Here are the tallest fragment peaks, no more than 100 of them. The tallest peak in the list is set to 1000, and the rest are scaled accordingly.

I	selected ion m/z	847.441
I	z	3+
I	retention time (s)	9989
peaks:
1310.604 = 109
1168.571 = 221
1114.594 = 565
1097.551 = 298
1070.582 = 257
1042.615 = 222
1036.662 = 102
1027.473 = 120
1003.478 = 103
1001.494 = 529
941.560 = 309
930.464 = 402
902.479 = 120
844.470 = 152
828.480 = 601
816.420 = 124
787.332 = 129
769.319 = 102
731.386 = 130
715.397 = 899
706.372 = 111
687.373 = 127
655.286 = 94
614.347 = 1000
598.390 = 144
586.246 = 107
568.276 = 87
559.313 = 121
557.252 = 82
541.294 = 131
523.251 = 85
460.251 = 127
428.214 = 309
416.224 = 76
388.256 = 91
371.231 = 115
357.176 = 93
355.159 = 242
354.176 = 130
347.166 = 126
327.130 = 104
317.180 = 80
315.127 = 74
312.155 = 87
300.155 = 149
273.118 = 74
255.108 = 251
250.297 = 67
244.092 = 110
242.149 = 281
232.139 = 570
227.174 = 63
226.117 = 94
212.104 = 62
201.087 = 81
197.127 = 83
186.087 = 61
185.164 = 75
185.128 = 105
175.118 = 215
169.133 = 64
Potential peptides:
1) ADLQIDDLNVASNETLITPEQLK, probability 0.99
Modified residues: none
Chemical formula: C109H182N28O41
Monoisotopic mass: 2539.3017 Da
Matched intensity: 40%
Source protein: Phospho-2-dehydro-3-deoxyheptonate aldolase (PA1750, Q9I2Y7)
Position in protein: 2-24
Species: Pseudomonas aeruginosa
Observed mass: 2539.301 Da
What each peak is: 388.256 = y3+ +QLK | 614.347 = y5+ +PE | 715.397 = y6+ +T | 828.480 = y7+ +I | 941.560 = y8+ +L | 1042.615 = y9+ +T | 300.155 = b3+ +ADL | 428.214 = b4+ +Q | 541.294 = b5+ +I | 1097.551 = b10+ | 1168.571 = b11+ +A | 371.231 = y3-NH3+ | 355.159 = internal PEQ | 357.176 = internal DLQ
Probably mixed in: NGTVNWDPVDQTVLANEQVIDGR (3+, m/z 847.41): 175.118 = y1+ | 232.139 = y2+ | 273.118 = b3+ | 347.166 = y3+ | 460.251 = y4+ | 687.373 = y6+ | 787.332 = b7+ | 816.420 = y7+ | 930.464 = y8+ | 1001.494 = y9+

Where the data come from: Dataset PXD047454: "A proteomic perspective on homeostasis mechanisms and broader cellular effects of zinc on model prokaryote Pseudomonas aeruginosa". The sample was sourced from Pseudomonas aeruginosa PAO1. The sample: material: cells; medium: M9 minimal medium; time: 16 h (mid-log phase). The enzyme used for digestion was trypsin. For these measurements the instrument was Q Exactive.